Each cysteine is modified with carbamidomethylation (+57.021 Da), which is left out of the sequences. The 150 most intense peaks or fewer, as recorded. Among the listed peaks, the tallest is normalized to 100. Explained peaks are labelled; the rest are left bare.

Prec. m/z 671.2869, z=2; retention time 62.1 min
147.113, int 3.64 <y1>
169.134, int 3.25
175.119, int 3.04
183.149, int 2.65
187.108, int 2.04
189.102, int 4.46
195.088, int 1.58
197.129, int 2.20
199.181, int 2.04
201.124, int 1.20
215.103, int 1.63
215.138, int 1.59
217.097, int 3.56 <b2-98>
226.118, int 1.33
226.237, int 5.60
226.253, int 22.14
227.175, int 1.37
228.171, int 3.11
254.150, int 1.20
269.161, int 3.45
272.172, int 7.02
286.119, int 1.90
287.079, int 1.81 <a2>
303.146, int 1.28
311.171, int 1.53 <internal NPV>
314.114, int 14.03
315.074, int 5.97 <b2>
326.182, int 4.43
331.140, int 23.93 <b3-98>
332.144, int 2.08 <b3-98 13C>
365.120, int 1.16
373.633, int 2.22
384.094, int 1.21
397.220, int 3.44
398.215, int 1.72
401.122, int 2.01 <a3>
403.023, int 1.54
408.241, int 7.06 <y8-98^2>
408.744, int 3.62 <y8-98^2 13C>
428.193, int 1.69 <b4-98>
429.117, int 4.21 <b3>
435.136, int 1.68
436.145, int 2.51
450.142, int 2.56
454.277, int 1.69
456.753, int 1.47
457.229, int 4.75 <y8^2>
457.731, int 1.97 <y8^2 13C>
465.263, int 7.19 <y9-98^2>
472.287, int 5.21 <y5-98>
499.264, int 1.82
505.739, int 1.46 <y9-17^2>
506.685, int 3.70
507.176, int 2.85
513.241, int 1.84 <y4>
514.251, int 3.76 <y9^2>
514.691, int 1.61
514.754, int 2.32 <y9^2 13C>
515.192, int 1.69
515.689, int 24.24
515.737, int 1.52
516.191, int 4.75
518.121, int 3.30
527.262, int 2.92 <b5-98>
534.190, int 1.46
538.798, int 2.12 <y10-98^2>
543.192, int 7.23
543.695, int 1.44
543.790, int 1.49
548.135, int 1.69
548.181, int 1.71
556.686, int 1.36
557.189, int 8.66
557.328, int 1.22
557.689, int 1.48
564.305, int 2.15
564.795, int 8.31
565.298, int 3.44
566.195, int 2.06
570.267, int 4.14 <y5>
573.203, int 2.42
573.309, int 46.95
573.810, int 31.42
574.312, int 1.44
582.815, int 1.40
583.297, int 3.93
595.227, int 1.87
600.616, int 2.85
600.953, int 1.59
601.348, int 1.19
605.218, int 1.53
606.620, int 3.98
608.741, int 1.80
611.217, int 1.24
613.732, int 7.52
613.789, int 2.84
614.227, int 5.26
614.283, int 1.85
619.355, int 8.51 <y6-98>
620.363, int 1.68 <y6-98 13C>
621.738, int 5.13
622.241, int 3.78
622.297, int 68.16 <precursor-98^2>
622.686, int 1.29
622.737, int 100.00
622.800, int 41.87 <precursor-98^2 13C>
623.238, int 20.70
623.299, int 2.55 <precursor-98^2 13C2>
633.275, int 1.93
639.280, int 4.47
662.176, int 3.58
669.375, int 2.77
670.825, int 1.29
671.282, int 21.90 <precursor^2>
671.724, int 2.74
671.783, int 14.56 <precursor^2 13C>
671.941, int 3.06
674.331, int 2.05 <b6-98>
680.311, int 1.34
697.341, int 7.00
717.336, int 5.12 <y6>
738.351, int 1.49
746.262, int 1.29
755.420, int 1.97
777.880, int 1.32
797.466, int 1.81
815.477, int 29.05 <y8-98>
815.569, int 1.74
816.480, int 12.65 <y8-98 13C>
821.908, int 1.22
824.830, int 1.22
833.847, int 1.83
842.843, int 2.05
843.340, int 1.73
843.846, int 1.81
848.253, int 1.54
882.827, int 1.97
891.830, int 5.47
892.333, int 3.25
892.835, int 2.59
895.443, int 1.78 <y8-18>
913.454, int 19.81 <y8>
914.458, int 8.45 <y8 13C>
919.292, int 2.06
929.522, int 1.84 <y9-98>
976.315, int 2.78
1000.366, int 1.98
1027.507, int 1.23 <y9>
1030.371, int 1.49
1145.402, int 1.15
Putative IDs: {"S(ph)FNPVFGAS(ph)KK": "99%"}
Elemental formula: C55H86N14O21P2 | Calculated mass: 1340.5567 Da | Error: +1.9 ppm | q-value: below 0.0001 | Precursor neutral mass: 1340.559 Da | Order not shown by the fragments: S1-F2, P4-V5, A8-K10

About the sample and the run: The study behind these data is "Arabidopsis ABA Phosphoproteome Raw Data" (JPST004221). Sample: Arabidopsis thaliana. Conditions of this sample: strain: Col-0; genotype: wild type; material: root; treatment: abscisic acid (ABA); dose: 50 µM; time: 0 min; extract: phosphopeptide enrichment (HAMMOC). Protease used: trypsin. Peptides were fragmented with HCD and the spectra were recorded on Q Exactive.